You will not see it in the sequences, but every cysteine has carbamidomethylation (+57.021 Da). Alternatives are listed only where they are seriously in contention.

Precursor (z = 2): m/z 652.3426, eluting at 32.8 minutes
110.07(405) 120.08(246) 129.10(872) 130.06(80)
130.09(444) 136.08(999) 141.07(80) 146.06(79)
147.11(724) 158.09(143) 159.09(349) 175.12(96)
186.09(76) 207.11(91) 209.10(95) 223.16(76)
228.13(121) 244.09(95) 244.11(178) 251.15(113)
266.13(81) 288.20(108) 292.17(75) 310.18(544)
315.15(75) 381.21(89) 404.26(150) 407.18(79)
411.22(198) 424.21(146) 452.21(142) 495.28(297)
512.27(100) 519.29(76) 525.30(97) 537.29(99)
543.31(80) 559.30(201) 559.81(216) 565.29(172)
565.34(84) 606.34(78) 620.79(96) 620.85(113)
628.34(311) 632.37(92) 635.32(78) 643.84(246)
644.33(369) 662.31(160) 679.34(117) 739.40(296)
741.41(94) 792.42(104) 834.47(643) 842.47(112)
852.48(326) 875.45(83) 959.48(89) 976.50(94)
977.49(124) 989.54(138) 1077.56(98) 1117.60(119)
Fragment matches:
136.08 immonium Y
129.10 y1-H2O
147.11 y1
834.47 y7-H2O
310.18 y2
130.09 y1-NH3
110.07 immonium H
644.33 precursor-NH3^2+ iso1
159.09 immonium W
852.48 y7
495.28 y8^2+
739.40 y6
643.84 precursor-NH3^2+
559.81 y10^2+ iso1
559.30 y10^2+
411.22 y3
244.11 b2
565.29 b5
662.31 b6-NH3
424.21 a4
452.21 b4
989.54 y8
228.13 LN internal
1117.60 y10
679.34 b6
251.15 HL internal
792.42 b7
512.27 y4
537.29 a5
209.10 AH internal
976.50 b9-H2O
875.45 b8-H2O
266.13 GAH internal
223.16 HL-CO internal
315.15 b3
292.17 y2-H2O
Assignment: WGAHLNLTTYK
Reliability: almost certain, 99%
Elemental formula: C61H90N16O16 | Error: -1.1 ppm | Intensity explained: 76% | Bond coverage: 10 of 10 | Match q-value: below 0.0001 | Order not fixed by the main ion series: none

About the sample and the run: The sample comes from Prevotella intermedia ATCC 25611 = DSM 20706. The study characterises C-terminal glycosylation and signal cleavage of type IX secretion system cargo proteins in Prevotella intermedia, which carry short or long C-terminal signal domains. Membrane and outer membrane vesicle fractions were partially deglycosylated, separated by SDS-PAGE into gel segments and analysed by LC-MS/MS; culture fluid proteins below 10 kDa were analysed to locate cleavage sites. Sample details: strain: ATCC 25611; medium: brain-heart infusion and tryptic soy broth with hemin, vitamin K and cysteine; time: 24 h growth. enzyme=trypsin. Analysis was carried out on Orbitrap Fusion Lumos.